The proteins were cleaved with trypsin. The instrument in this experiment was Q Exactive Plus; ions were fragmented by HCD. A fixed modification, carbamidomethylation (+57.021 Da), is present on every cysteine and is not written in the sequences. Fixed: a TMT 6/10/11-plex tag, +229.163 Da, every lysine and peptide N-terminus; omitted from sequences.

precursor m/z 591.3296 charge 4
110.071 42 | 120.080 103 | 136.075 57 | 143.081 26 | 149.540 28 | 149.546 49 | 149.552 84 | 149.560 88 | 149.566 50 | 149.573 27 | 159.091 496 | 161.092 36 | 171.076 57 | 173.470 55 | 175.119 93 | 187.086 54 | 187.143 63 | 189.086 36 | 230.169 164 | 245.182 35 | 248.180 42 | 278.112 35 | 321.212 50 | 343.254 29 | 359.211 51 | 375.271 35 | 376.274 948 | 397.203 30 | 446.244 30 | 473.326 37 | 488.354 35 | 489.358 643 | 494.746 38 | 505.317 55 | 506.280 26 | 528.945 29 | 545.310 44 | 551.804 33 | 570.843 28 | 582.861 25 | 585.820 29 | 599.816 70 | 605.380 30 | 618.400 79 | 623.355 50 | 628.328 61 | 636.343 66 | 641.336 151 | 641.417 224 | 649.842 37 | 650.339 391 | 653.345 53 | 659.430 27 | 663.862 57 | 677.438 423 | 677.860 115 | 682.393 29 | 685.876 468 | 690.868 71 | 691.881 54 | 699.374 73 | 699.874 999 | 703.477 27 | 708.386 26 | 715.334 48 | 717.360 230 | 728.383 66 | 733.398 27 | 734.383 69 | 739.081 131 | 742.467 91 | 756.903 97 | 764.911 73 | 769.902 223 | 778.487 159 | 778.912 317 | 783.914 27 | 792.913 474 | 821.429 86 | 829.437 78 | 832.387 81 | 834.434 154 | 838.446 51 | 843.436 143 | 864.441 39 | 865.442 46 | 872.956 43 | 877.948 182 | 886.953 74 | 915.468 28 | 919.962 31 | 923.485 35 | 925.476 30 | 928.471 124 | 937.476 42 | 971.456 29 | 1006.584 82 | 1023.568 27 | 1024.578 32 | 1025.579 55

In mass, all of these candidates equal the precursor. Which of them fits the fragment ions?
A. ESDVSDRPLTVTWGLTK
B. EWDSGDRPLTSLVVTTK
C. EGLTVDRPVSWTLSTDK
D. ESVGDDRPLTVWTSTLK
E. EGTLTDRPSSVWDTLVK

Best fit: D

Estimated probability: 0.99
What each peak is: 159.09 -> imm(W), 161.09 -> int TS-CO, 171.08 -> int TS-H2O, 189.09 -> int TS, 230.17 -> tag ion, 245.18 -> y2²⁺, 359.21 -> b1, 376.27 -> y1, 446.24 -> b2, 489.36 -> y2, 494.75 -> b7²⁺, 545.31 -> b3, 599.82 -> b9²⁺, 641.34 -> b10-H2O²⁺, 650.34 -> b10²⁺, 659.43 -> y4-H2O, 677.44 -> y4, 690.87 -> b11-H2O²⁺, 699.87 -> b11²⁺, 717.36 -> b5, 778.49 -> y5, 783.91 -> b12-H2O²⁺, 792.91 -> b12²⁺, 832.39 -> b6, 834.43 -> b13-H2O²⁺, 843.44 -> b13²⁺, 877.95 -> b14-H2O²⁺, 886.95 -> b14²⁺, 928.47 -> b15-H2O²⁺, 937.48 -> b15²⁺, 971.46 -> b7-NH3